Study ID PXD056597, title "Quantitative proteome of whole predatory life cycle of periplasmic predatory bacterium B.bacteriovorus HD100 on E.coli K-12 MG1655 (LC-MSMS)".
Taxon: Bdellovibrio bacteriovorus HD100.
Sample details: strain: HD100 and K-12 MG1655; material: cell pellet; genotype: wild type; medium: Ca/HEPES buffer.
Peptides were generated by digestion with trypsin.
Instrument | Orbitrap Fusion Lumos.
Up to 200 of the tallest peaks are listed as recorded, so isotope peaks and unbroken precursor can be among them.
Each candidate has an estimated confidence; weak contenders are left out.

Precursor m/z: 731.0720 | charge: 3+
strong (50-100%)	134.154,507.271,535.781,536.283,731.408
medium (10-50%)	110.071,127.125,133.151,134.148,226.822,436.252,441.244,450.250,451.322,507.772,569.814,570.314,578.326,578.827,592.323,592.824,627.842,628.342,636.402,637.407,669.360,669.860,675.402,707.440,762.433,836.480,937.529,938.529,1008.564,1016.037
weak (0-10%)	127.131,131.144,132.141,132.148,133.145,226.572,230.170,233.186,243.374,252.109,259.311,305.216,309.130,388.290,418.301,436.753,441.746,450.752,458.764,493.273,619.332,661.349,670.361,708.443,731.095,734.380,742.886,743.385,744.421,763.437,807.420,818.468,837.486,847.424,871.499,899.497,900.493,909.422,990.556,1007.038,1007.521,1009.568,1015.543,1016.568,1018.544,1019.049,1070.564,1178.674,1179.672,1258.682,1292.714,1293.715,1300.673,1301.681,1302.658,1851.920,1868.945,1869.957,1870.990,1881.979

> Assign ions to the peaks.
451.322 = y1 +K(+304.21); 636.402 = y3 +GQ; 707.440 = y4 +A; 836.480 = y5 +E; 937.529 = y6 +T; 1008.564 = y7 +A; 1178.674 = y9 +GL; 1292.714 = y10 +N; 418.301 = b1 +(+304.21)-L; 675.402 = b3 +EQ; 762.433 = b4 +S; 899.497 = b5 +H; 450.250 = b5++; 507.271 = b6++ +N; 1070.564 = b7 +G; 535.781 = b7++; 592.323 = b8++ +L; 627.842 = b9++ +A; 742.886 = b11++ +TE; 818.468 = y5-H2O; 990.556 = y7-H2O; 744.421 = b4-H2O; 441.244 = b5-H2O++; 619.332 = b9-NH3++; 669.360 = b10-H2O++; 734.380 = b11-NH3++; 871.499 = a5; 252.109 = internal-HN; 309.130 = internal-HNG; 110.071 = immonium H; 305.216 = tag ion; 127.125 = reporter; 127.131 = reporter; 131.144 = reporter; 132.141 = reporter; 132.148 = reporter; 133.145 = reporter; 133.151 = reporter; 134.148 = reporter; 134.154 = reporter; 441.746 = b5-H2O++ isotope; 450.752 = b5++ isotope; 507.772 = b6++ isotope; 536.283 = b7++ isotope; 592.824 = b8++ isotope; 628.342 = b9++ isotope; 637.407 = y3 isotope; 669.860 = b10-H2O++ isotope; 670.361 = b10-H2O++ 2nd isotope; 708.443 = y4 isotope; 743.385 = b11++ isotope; 763.437 = b4 isotope; 837.486 = y5 isotope; 900.493 = b5 isotope; 938.529 = y6 isotope; 1009.568 = y7 isotope; 1179.672 = y9 isotope; 1293.715 = y10 isotope

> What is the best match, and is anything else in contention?
(+304.21)-LEQSHNGLATEAGQK(+304.21) (0.99)

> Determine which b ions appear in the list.
b1, b3, b4, b5, b6, b7, b8, b9 and b11.

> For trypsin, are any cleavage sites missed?
None present.